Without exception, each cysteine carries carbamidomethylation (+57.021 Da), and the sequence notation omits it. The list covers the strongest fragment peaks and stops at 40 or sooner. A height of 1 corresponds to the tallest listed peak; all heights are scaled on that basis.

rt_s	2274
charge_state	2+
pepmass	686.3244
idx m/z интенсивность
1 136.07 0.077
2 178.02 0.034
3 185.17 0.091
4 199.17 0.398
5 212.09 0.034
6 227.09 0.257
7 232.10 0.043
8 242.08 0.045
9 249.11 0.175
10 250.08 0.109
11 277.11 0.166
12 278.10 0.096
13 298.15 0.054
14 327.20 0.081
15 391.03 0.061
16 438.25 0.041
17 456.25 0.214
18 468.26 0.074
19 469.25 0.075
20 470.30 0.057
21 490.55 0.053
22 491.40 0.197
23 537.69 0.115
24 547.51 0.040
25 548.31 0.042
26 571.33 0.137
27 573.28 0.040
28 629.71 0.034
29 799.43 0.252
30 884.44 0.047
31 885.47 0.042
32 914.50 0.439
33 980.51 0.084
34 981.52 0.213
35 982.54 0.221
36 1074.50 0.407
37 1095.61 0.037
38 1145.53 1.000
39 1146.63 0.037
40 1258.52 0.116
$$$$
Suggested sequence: ILACDDLDEAAR(+10)
Probability correct: 99%
Formula: C49[13C]6H92N12[15N]4O22S
Precursor mass error: -2.4 ppm
Cleavages seen: 9 of 11
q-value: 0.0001
Protein: Succinate--CoA ligase [ADP-forming] subunit beta, mitochondrial (SUCLA2, Q9P2R7)
Position in protein: 427-438
Taxon: Homo sapiens
Residues whose order the peaks leave open: D6-L7
Annotation: 185.17 y1+, 199.17 a2+, 227.09 b2+, 298.15 b3+, 327.20 y3+, 438.25 y4-H2O+, 456.25 y4+, 537.69 y9++, 571.33 y5+, 573.28 b5+, 629.71 y11++, 799.43 y7+, 914.50 y8+, 1074.50 y9+, 1145.53 y10+, 1146.63 y10+ isotope, 1258.52 y11+

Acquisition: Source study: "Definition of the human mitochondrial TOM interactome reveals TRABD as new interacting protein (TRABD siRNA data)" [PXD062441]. In terms of species, the sample is from Homo sapiens. Peptides were produced with trypsin as the protease. MS/MS on Orbitrap Ascend, fragmentation by HCD. Fragment tolerance: 0.5 m/z.